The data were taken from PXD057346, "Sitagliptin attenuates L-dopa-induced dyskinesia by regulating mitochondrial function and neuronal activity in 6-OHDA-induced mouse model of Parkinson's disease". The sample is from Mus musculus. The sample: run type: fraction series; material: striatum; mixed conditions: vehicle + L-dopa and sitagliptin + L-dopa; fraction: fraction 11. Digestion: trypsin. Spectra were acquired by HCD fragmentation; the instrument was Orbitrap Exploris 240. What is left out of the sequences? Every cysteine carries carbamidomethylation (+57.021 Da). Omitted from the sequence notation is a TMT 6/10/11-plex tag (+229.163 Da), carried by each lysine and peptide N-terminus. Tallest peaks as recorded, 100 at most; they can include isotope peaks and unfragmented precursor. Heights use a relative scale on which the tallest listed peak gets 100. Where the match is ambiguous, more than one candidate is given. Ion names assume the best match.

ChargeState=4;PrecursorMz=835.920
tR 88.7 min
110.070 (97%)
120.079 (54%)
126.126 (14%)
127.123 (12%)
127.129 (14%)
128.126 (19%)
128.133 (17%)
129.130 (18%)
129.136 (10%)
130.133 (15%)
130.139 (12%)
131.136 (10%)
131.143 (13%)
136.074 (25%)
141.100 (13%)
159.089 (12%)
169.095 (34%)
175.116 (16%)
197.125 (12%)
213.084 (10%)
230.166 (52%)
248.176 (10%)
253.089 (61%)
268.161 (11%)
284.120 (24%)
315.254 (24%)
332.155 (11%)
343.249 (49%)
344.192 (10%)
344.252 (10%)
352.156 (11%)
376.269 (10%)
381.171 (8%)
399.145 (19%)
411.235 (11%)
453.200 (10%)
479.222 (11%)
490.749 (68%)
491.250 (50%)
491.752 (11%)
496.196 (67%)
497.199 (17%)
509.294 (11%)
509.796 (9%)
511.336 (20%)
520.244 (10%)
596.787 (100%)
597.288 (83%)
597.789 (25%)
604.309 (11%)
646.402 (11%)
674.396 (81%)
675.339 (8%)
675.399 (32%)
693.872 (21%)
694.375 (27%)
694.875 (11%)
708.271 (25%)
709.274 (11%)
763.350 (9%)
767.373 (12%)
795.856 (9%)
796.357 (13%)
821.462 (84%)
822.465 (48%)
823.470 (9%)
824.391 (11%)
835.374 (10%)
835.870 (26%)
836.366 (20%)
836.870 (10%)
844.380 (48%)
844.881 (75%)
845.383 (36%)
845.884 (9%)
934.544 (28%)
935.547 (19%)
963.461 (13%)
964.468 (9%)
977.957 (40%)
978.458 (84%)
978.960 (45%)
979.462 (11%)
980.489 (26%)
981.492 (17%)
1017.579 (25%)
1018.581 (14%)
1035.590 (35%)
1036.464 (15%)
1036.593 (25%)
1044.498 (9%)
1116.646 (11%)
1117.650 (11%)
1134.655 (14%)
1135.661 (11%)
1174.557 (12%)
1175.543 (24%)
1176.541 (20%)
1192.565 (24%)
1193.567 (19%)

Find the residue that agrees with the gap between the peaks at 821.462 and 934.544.
The spacing comes out at 113.082. That corresponds to leucine or isoleucine (L/I), residue mass 113.084.

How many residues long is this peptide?
Number of residues: 28.

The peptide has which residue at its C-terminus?
Arginine, R.

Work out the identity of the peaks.
175.116 [y1 +R] | 604.309 [y5] | 767.373 [y6 +Y] | 980.489 [y8 +GR] | 490.749 [y8++] | 1192.565 [y10 +PD] | 596.787 [y10++] | 795.856 [y14++] | 844.380 [y15++ +P] | 977.957 [y18++ +PAV] | 343.249 [b1 +I] | 511.336 [b3 +PA] | 674.396 [b4 +Y] | 821.462 [b5 +F] | 934.544 [b6 +I] | 1035.590 [b7 +T] | 1134.655 [b8 +V] | 693.872 [b10++ +HD] | 963.461 [y8-NH3] | 1174.557 [y10-H2O] | 1175.543 [y10-NH3] | 1017.579 [b7-H2O] | 1116.646 [b8-H2O] | 315.254 [a1] | 646.402 [a4] | 141.100 [PA-CO internal] | 169.095 [PA internal] | 197.125 [VP internal] | 213.084 [DP internal] | 253.089 [HD internal] | 268.161 [PAV internal] | 284.120 [DPA internal] | 332.155 [PAY internal] | 352.156 [VHD internal] | 381.171 [PPGE internal] | 399.145 [PGED internal] | 453.200 [TVHD internal] | 479.222 [PAYF internal] | 496.196 [PPGED internal] | 110.070 [imm(H)] | 120.079 [imm(F)] | 136.074 [imm(Y)] | 159.089 [imm(W)] | 230.166 [cleaved tag] | 126.126 [tag reporter] | 127.123 [tag reporter] | 127.129 [tag reporter] | 128.126 [tag reporter] | 128.133 [tag reporter] | 129.130 [tag reporter] | 129.136 [tag reporter] | 130.133 [tag reporter] | 130.139 [tag reporter] | 131.136 [tag reporter] | 131.143 [tag reporter] | 344.252 [b1 M+1] | 491.250 [y8++ M+1] | 491.752 [y8++ M+2] | 497.199 [PPGED internal M+1] | 597.288 [y10++ M+1] | 597.789 [y10++ M+2] | 675.399 [b4 M+1] | 694.375 [b10++ M+1] | 694.875 [b10++ M+2] | 796.357 [y14++ M+1] | 822.465 [b5 M+1] | 823.470 [b5 M+2] | 844.881 [y15++ M+1] | 845.383 [y15++ M+2] | 845.884 [y15++ M+3] | 935.547 [b6 M+1] | 964.468 [y8-NH3 M+1] | 978.458 [y18++ M+1] | 978.960 [y18++ M+2] | 979.462 [y18++ M+3] | 981.492 [y8 M+1] | 1018.581 [b7-H2O M+1] | 1036.593 [b7 M+1] | 1117.650 [b8-H2O M+1] | 1135.661 [b8 M+1] | 1176.541 [y10-NH3 M+1] | 1193.567 [y10 M+1]

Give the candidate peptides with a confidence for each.
IPAYFITVHDPAVPPGEDPDGRYWVSGR
Match probability: 0.99

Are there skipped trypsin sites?
Cleavage did not occur after R22; the total is 1.